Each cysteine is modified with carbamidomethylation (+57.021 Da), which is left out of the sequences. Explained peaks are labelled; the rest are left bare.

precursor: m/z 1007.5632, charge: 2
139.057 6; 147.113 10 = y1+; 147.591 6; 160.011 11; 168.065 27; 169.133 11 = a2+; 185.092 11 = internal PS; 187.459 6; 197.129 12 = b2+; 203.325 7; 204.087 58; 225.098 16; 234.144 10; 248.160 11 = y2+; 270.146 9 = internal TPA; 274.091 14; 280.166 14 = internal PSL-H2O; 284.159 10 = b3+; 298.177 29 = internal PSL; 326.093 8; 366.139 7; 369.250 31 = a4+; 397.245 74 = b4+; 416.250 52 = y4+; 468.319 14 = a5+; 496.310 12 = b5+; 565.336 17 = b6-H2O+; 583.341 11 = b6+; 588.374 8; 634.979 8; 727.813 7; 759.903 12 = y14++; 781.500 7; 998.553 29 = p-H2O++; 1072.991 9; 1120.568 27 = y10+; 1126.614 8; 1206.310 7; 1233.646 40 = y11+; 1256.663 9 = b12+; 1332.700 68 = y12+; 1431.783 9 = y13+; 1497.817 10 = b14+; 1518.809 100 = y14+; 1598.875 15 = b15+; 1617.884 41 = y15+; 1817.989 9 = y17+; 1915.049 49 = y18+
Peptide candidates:
1. VPSLVSVVINPELQTPATK, carrying a sodium ion in place of a proton (+21.982 Da) at an undetermined site (strong)
Source protein: Reelin (RELN, P78509)
Position in protein: 519-537
Taxon: Homo sapiens
Measured neutral mass: 2013.112 Da

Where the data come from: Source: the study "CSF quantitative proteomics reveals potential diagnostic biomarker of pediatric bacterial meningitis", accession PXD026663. Sample from Homo sapiens. Experimental condition: material: cerebrospinal fluid. Peptides were generated by digestion with trypsin. The measurements were made on Q Exactive. Multiply charged fragments may be listed at their singly charged m/z, since the data were charge-deconvoluted.